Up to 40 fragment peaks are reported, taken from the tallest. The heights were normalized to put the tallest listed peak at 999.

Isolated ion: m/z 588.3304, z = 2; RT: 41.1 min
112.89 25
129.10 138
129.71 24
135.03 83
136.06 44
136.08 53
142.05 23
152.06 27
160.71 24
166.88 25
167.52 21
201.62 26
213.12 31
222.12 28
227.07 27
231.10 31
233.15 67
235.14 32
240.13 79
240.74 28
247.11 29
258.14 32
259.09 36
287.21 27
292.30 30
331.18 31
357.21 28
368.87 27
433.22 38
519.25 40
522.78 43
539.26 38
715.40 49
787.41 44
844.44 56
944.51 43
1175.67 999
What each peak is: 233.15 = y2, 240.13 = b2-H2O, 258.14 = b2, 357.21 = b3, 522.78 = b9^2, 715.40 = b6, 844.44 = b7
Possible peptides: {"KEVTEKEVTL": 0.90}
Calculated mass: 1174.6445 Da
Error: +1.5 ppm
Share of listed intensity explained: 15%
Backbone bonds with an ion: 6 of 9
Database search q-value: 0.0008
Source protein: Myotubularin-related protein 12 (MTMR12, Q9C0I1)
Residues: 34-43
Species: Homo sapiens
Residues the ladder does not order: K1-E2, T4-K6

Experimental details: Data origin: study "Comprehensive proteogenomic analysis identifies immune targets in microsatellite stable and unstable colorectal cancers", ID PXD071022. Organism: Homo sapiens. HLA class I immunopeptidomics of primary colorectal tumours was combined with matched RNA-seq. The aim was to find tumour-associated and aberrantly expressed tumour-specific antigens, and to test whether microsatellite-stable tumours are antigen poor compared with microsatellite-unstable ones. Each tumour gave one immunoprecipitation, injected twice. The sample: material: primary tumor tissue (colon); clinical group: colorectal adenocarcinoma; extract: HLA class I peptides (W6/32 immunoprecipitation). Digestion: none; peptides measured without protease treatment. The peptides were measured on Orbitrap Ascend.